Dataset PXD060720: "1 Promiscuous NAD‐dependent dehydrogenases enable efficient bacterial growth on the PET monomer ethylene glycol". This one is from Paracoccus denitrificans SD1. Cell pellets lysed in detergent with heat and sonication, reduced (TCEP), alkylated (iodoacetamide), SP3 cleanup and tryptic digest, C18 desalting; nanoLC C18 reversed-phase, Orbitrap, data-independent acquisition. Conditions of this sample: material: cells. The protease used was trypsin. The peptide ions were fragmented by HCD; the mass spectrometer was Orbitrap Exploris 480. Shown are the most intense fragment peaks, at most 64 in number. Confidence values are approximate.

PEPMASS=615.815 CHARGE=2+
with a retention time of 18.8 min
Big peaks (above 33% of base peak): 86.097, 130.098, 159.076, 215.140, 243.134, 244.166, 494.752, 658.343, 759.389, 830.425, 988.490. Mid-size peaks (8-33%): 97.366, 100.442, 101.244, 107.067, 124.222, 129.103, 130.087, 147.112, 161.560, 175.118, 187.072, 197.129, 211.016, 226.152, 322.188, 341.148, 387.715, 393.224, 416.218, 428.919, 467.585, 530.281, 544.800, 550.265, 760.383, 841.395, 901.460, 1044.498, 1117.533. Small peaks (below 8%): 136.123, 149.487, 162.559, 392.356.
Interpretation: LESAATQHAFR
Confidence: 99%
PTMs: none | Calculated monoisotopic mass: 1229.6153 Da | Explained intensity: 64% | Backbone bonds with an ion: 10 of 10 | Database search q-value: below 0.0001 | Taxon: Paracoccus denitrificans
Peak identities: imm(L/I) (86.097), int SA (159.076), y1 (175.118), a2 (215.140), b2 (243.134), y2 (322.188), y3 (393.224), y9 2+ (494.752), y4 (530.281), y10-H2O 2+ (550.265), y5 (658.343), y6 (759.389), y7 (830.425), y8 (901.460), y9 (988.490), y10 (1117.533)